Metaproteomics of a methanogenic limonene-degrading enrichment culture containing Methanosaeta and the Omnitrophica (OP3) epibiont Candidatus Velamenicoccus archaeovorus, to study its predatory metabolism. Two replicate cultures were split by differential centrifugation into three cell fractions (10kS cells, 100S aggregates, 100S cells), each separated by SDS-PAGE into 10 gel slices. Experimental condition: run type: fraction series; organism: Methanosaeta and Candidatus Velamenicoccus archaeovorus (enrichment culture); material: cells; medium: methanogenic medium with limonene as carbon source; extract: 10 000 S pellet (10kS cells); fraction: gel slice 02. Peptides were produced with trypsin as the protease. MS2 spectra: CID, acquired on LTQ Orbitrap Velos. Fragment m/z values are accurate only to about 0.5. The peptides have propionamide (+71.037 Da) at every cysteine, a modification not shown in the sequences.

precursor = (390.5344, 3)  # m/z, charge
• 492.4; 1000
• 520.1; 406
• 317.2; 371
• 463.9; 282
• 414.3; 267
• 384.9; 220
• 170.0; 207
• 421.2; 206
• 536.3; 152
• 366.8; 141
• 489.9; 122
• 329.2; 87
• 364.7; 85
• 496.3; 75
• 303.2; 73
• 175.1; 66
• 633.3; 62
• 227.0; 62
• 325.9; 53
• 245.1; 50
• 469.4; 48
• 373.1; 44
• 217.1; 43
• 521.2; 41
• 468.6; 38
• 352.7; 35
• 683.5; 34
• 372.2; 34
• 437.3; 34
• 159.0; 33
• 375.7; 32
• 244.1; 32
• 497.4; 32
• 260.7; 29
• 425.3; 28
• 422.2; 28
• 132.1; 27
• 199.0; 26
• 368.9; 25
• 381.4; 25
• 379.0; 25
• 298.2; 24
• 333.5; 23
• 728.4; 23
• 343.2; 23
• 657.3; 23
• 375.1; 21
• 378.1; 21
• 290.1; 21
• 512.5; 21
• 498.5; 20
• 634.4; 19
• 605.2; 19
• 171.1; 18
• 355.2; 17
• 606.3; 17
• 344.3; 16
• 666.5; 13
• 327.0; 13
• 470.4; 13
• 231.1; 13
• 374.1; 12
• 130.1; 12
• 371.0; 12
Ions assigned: 175.1: y1 +R, 290.1: y2 +D, 421.2: y3 +M, 520.1: y4 +V, 657.3: y5 +H, 329.2: y5++, 728.4: y6 +A, 364.7: y6++, 414.3: y7++ +V, 463.9: y8++ +V, 492.4: y9++ +G, 244.1: b2 +WG, 343.2: b3 +V, 384.9: parent-H2O+++, 422.2: y3 isotope, 521.2: y4 isotope
Sequences that fit:
1) WGVVAHVMDR | secure
Molecular formula: C52H80N16O13S; Bonds covered: 9 of 9; Precursor neutral mass: 1168.581 Da; Order not fixed by the main ion series: none